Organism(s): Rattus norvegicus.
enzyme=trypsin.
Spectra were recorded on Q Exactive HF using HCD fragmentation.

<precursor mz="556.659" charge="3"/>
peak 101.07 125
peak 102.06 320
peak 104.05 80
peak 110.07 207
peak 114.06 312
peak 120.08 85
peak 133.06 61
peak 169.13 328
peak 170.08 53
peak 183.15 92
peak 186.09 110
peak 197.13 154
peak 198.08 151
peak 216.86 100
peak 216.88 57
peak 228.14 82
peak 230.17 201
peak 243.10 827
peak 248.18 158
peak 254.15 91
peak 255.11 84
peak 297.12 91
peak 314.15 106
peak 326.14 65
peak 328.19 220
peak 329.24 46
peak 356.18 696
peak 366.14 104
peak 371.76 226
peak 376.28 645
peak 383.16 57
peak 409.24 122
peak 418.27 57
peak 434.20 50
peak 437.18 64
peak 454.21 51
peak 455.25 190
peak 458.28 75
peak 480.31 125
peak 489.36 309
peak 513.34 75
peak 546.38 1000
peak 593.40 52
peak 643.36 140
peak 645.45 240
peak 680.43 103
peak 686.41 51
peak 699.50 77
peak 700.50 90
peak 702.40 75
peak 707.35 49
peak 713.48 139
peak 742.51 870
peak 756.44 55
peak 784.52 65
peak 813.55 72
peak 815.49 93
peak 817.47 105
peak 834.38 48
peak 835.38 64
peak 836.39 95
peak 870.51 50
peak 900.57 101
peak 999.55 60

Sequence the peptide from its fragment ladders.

At charge 3+, a precursor m/z of 556.659 gives a neutral mass of 1666.955 Da.

Take water plus a proton (19.018) as the start and read the y series from the C-terminus:
y1 376.28: +357.26 = K(+229.16)
y2 489.36: +113.08 = L/I
y3 546.38: +57.02 = G
y4 645.45: +99.07 = V
y5 742.51: +97.06 = P
y6 813.55: +71.04 = A
y7 900.57: +87.02 = S
The gap from the last y ion to the whole peptide (MH+) is 767.39, which corresponds to residues left unassigned

In the b series, reading runs from the N-terminus and begins at a proton (1.007):
b1 114.06: +113.05 = A with the terminal +42.01
b2 243.10: +129.04 = E
b3 356.18: +113.08 = L/I
b4 455.25: +99.07 = V

From b 455.25, y 900.57 and the neutral mass: 313.15 = residues left unassigned

Combined: (ac)-AELV(313.15 Da)SAPVGLK(tmt). These steps give only the mass of each gap. L stands for leucine or isoleucine, which have the same mass.

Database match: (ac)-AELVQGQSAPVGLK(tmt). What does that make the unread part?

QGQ weighs 313.139, for the gap of 313.15.
Whole peptide: calculated 1666.946 Da, measured 1666.955.

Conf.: confident
Assignments: 101.07: Imm-Q, 102.06: Imm-E, 114.06: b1, 169.13: int. PV-CO, 186.09: int. QG, 197.13: int. PV, 228.14: int. VQ, 230.17: cleaved tag, 243.10: b2, 254.15: int. PVG, 314.15: int. QGQ, 328.19: a3, 356.18: b3, 371.76: y5^2, 376.28: y1, 455.25: b4, 489.36: y2, 546.38: y3, 645.45: y4, 742.51: y5, 813.55: y6, 900.57: y7